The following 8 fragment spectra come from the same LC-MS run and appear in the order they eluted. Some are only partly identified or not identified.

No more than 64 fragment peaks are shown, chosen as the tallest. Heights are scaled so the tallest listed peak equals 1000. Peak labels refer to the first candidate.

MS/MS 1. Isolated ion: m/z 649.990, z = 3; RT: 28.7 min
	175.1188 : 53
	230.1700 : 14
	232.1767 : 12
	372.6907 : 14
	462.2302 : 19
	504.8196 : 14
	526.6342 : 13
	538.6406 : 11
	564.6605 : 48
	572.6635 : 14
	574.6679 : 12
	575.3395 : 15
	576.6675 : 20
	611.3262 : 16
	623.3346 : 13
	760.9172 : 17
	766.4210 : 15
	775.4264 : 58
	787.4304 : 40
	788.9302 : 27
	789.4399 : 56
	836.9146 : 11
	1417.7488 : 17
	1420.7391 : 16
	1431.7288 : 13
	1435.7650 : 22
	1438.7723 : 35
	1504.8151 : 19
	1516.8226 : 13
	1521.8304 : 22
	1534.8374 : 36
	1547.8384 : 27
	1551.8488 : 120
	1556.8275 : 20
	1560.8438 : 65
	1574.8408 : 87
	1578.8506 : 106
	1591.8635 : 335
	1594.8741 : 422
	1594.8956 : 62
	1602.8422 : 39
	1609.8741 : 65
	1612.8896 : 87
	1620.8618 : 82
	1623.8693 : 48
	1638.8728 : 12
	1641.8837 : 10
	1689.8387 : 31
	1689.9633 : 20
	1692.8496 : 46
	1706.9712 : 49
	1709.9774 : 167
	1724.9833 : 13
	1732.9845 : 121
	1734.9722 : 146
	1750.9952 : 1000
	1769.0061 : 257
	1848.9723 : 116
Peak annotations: 175.1188 y1, 462.2302 y4, 372.6907 y7-H3PO4++, 504.8196 b4-H3PO4++
Proposed sequence: [TMTpro]-TTK[TMTpro]S[Phospho]GS[Phospho]RGTER (low); or [TMTpro]-T[Phospho]TK[TMTpro]SGS[Phospho]RGTER (very low); or [TMTpro]-TT[Phospho]K[TMTpro]SGS[Phospho]RGTER (very low)
Measured neutral mass: 1946.948 Da

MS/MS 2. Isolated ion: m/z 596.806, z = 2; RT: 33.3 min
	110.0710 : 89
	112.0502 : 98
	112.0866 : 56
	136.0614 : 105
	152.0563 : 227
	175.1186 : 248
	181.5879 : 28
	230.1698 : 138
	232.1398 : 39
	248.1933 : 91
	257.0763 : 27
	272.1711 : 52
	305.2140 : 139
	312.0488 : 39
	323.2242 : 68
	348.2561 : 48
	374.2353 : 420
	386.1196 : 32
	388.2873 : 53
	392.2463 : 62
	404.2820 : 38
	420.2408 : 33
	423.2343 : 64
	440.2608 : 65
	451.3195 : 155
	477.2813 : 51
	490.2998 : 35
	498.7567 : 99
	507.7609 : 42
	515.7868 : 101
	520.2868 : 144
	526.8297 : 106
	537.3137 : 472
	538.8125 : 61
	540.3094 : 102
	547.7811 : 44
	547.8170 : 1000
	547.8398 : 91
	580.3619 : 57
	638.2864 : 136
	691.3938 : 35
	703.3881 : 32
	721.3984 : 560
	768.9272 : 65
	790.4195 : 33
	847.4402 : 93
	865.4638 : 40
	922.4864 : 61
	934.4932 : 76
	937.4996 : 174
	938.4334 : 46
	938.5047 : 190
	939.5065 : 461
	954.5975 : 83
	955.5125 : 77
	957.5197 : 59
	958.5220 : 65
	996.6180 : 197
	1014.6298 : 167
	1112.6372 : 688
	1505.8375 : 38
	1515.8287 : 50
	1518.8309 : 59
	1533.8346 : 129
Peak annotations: 175.1186 y1, 440.2608 y4, 537.3137 y5, 721.3984 y7, 423.2343 y4-NH3, 520.2868 y5-NH3, 703.3881 y7-H2O, 638.2864 b3-H2O, 547.8170 precursor-H3PO4++, 112.0866 imm(R-NH3), 305.2140 cleaved tag
Proposed sequence: [TMTpro]-S[Phospho]PSPPPAR (high)
Mods: a TMTpro tag on the N-terminus and phosphorylation on S1
Bonds covered: 4 of 7
Measured neutral mass: 1191.597 Da
Residues the ladder does not order: P2-S3, P5-A7

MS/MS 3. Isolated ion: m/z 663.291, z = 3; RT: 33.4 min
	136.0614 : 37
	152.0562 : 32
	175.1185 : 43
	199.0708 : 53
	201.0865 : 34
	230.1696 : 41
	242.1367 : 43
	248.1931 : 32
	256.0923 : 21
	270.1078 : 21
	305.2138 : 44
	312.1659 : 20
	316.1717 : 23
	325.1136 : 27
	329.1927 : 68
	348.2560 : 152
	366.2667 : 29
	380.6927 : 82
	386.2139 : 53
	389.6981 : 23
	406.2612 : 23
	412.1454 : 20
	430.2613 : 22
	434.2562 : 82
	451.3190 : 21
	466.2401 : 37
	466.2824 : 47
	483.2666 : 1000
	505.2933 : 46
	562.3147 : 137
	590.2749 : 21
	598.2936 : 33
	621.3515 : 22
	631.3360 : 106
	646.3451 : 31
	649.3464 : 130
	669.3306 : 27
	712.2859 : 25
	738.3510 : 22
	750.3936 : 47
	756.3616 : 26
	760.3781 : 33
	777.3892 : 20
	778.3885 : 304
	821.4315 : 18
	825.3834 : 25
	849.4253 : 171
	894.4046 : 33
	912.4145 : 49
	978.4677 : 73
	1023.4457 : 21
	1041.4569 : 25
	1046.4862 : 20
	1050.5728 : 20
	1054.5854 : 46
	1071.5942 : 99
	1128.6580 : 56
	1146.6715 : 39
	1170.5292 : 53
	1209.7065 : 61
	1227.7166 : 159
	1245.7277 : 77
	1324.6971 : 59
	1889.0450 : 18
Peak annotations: 175.1185 y1, 329.1927 y3, 386.2139 y4, 483.2666 y5, 242.1367 y5++, 598.2936 y6, 669.3306 y7, 756.3616 y8, 434.2562 b1, 505.2933 b2, 562.3147 b3, 649.3464 b4, 778.3885 b5, 849.4253 b6, 978.4677 b7, 312.1659 y3-NH3, 466.2401 y5-NH3, 738.3510 y8-H2O, 825.3834 y9-H3PO4, 912.4145 y10-H3PO4, 1041.4569 y11-H3PO4, 631.3360 b4-H2O, 760.3781 b5-H2O, 406.2612 a1, 621.3515 a4, 750.3936 a5, 821.4315 a6, 201.0865 EA internal, 270.1078 DPG internal, 305.2138 cleaved tag
Proposed sequence: [TMTpro]-EAGSEAESS[Phospho]SADPGPGR (medium); or [TMTpro]-EAGSEAES[Phospho]SSADPGPGR (very low); or [TMTpro]-EAGSEAESSS[Phospho]ADPGPGR (very low)
Measured neutral mass: 1986.851 Da

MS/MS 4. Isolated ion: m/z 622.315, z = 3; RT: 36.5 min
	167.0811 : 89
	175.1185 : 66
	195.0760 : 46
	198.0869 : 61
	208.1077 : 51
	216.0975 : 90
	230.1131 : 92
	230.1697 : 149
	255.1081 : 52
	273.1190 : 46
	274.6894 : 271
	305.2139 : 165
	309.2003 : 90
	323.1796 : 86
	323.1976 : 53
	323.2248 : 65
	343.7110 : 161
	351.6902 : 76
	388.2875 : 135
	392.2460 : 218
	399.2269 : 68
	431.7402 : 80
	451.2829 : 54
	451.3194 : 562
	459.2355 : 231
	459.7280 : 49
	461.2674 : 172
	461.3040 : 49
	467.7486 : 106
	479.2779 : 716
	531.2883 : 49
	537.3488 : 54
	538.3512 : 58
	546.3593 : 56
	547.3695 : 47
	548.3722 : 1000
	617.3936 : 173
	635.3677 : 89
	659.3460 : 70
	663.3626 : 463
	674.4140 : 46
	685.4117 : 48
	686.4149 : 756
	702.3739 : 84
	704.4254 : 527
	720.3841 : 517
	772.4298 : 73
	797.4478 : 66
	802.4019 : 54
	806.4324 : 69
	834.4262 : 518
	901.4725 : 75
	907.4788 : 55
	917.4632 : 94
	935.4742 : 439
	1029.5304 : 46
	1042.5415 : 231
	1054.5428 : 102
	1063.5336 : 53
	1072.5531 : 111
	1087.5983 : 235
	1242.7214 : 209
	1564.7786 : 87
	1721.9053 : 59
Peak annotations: 451.3194 y1, 548.3722 y2, 274.6894 y2++, 802.4019 y4, 392.2460 b1, 479.2779 b2, 663.3626 b4, 720.3841 b5, 834.4262 b6, 935.4742 b7, 1063.5336 b8, 617.3936 y3-H3PO4, 309.2003 y3-H3PO4++, 704.4254 y4-H3PO4, 461.2674 b2-H2O, 702.3739 b5-H2O, 917.4632 b7-H2O, 451.2829 a2, 635.3677 a4, 806.4324 a6, 907.4788 a7, 198.0869 NT-H2O internal, 216.0975 NT internal, 230.1131 TQ internal, 255.1081 GNT-H2O internal, 273.1190 GNT internal, 305.2139 cleaved tag
Proposed sequence: [TMTpro]-SSPSGNTQSS[Phospho]PK[TMTpro] (high)
Mods: a TMTpro tag on the N-terminus, phosphorylation on S10 and a TMTpro tag on K12
Bonds covered: 9 of 11
Measured neutral mass: 1863.923 Da
Residues the ladder does not order: P3-S4, S9-S10

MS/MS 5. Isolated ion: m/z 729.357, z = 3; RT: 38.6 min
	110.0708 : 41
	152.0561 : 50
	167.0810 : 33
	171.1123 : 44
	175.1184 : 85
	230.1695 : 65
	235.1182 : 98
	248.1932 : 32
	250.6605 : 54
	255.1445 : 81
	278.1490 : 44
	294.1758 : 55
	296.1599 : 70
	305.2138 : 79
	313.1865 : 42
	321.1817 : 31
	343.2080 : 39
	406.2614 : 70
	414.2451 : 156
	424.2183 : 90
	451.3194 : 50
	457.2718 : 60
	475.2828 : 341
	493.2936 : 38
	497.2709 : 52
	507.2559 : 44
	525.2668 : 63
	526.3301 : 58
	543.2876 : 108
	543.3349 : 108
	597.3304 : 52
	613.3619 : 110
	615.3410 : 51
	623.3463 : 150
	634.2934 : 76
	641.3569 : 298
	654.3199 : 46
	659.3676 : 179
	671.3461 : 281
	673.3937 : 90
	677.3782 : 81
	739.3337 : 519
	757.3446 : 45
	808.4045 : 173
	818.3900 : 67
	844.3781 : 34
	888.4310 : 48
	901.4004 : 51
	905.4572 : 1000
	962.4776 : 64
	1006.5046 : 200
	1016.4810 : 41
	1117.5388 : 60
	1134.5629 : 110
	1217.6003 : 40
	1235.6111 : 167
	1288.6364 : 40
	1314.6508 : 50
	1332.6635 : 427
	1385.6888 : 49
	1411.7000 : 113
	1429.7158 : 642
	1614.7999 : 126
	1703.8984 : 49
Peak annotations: 175.1184 y1, 343.2080 y3, 414.2451 y4, 543.2876 y5, 671.3461 y6, 808.4045 y7, 905.4572 y8, 1006.5046 y9, 1134.5629 y10, 1235.6111 y11, 1332.6635 y12, 1429.7158 y13, 406.2614 b1, 757.3446 b4, 255.1445 y2-NH3, 654.3199 y6-NH3, 888.4310 y8-NH3, 1117.5388 y10-NH3, 1217.6003 y11-H2O, 1314.6508 y12-H2O, 1411.7000 y13-H2O, 475.2828 b2-H3PO4, 659.3676 b4-H3PO4, 739.3337 b4-H2O, 235.1182 PH internal, 278.1490 PPT-H2O internal, 296.1599 PPT internal, 424.2183 PPTQ internal, 525.2668 PPTQT internal, 634.2934 PHQEAA internal, 110.0708 imm(H), 305.2138 cleaved tag
Proposed sequence: [TMTpro]-TS[Phospho]PSPPTQTPHQEAAPR (low); or [TMTpro]-TSPS[Phospho]PPTQTPHQEAAPR (low)
Measured neutral mass: 2185.049 Da

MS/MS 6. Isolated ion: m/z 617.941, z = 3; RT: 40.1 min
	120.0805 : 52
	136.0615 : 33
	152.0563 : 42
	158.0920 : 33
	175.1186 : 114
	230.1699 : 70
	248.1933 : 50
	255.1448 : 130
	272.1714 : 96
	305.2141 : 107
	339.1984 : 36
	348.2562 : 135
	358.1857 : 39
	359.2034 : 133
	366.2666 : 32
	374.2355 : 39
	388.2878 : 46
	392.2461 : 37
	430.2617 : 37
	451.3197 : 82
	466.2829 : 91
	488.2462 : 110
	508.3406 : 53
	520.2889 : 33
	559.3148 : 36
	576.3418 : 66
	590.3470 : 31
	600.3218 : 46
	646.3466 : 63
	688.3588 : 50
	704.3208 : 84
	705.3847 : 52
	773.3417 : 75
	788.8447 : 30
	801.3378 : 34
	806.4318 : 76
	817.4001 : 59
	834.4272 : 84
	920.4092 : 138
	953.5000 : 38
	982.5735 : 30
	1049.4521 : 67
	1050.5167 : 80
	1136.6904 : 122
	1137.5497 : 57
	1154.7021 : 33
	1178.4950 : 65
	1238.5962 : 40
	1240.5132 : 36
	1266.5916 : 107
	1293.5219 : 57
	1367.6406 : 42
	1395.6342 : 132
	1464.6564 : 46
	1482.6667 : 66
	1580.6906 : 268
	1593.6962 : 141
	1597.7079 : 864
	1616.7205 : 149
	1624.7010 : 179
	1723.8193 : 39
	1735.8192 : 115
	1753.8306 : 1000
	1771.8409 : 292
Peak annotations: 175.1186 y1, 272.1714 y2, 359.2034 y3, 488.2462 y4, 704.3208 y6, 576.3418 b2, 705.3847 b3, 834.4272 b4, 158.0920 y1-NH3, 255.1448 y2-NH3, 773.3417 y7-H3PO4, 920.4092 y8-H3PO4, 1049.4521 y9-H3PO4, 1178.4950 y10-H3PO4, 1293.5219 y11-H3PO4, 559.3148 b2-NH3, 688.3588 b3-NH3, 817.4001 b4-NH3, 1050.5167 b6-H3PO4, 1137.5497 b7-H3PO4, 1266.5916 b8-H3PO4, 1395.6342 b9-H3PO4, 1482.6667 b10-H3PO4, 806.4318 a4, 120.0805 imm(F), 305.2141 cleaved tag
Proposed sequence: [TMTpro]-RDEEFS[Phospho]SEESPR (high)
Mods: a TMTpro tag on the N-terminus and phosphorylation on S6
Bonds covered: 8 of 11
Measured neutral mass: 1850.801 Da
Residues the ladder does not order: R1-D2, F5-S6, S7-E8

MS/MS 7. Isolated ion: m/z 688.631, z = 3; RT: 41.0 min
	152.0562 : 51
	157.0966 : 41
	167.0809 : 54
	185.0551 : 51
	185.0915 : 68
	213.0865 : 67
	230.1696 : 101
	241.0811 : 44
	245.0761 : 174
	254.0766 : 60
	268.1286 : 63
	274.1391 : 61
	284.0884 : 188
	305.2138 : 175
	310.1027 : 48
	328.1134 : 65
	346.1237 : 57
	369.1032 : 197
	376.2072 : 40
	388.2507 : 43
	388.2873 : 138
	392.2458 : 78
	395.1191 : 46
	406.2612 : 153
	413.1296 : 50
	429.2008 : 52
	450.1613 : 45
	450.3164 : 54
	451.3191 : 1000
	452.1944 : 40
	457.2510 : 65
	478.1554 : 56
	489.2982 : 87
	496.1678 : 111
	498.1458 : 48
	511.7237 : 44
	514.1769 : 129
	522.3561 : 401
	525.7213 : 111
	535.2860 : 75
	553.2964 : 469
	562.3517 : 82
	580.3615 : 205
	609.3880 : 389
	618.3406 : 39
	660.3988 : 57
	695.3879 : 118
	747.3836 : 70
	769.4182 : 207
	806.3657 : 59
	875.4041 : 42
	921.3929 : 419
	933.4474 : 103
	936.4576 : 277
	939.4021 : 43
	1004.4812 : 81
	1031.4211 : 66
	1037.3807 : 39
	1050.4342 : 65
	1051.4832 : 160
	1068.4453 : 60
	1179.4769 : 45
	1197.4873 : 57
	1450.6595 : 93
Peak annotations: 451.3191 y1, 522.3561 y2, 609.3880 y3, 769.4182 y4, 406.2612 b1, 553.2964 b2, 1037.3807 b6, 376.2072 y4-H2O++, 489.2982 b2-CH4SO, 535.2860 b2-H2O, 939.4021 b6-H3PO4, 1068.4453 b7-H3PO4, 1197.4873 b8-H3PO4, 305.2138 cleaved tag
Proposed sequence: [TMTpro]-TM[Oxidation]SS[Phospho]DDEEC[Carbamidomethyl]SAK[TMTpro] (low); or [TMTpro]-TM[Oxidation]S[Phospho]SDDEEC[Carbamidomethyl]SAK[TMTpro] (low)
Measured neutral mass: 2062.871 Da

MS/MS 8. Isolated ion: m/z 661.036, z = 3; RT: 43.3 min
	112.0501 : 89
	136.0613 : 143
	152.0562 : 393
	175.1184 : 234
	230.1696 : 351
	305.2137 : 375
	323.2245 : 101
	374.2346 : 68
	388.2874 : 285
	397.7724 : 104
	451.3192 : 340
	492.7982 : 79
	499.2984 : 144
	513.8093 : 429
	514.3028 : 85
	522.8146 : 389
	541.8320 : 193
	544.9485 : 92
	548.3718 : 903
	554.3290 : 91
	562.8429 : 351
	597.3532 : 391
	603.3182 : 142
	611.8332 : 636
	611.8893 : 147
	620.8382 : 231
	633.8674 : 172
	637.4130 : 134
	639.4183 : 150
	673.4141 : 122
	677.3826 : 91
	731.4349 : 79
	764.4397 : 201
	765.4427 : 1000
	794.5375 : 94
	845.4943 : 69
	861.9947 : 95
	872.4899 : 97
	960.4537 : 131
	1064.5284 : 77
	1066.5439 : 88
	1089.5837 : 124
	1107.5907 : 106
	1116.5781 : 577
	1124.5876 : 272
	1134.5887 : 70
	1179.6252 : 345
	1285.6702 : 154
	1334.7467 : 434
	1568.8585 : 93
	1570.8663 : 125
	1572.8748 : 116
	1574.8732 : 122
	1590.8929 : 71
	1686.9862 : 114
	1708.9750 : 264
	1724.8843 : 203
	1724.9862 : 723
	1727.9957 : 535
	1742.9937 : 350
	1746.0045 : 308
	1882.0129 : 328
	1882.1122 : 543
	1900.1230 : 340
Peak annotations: 451.3192 y1, 548.3718 y2, 794.5375 b2, 397.7724 b2++, 633.8674 b7++, 731.4349 y4-H3PO4, 1089.5837 y8-H3PO4, 305.2137 cleaved tag
Proposed sequence: [TMTpro]-GK[TMTpro]PSSSNS[Phospho]PK[TMTpro] (fairly high)
Mods: a TMTpro tag on the N-terminus, a TMTpro tag on K2, phosphorylation on S8 and a TMTpro tag on K10
Bonds covered: 4 of 9
Measured neutral mass: 1980.086 Da
Residues the ladder does not order: G1-K2, P3-N7

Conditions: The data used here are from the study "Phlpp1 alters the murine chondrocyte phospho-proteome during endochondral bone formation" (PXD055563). In terms of species, the sample is from Mus musculus. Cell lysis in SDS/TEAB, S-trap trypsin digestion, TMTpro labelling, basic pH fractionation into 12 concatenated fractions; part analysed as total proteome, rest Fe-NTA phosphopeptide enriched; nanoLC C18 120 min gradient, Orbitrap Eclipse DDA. The sample: material: chondrocytes; extract: phosphopeptide enriched (Fe-NTA); fraction: 08. Proteins were subjected to digestion with trypsin.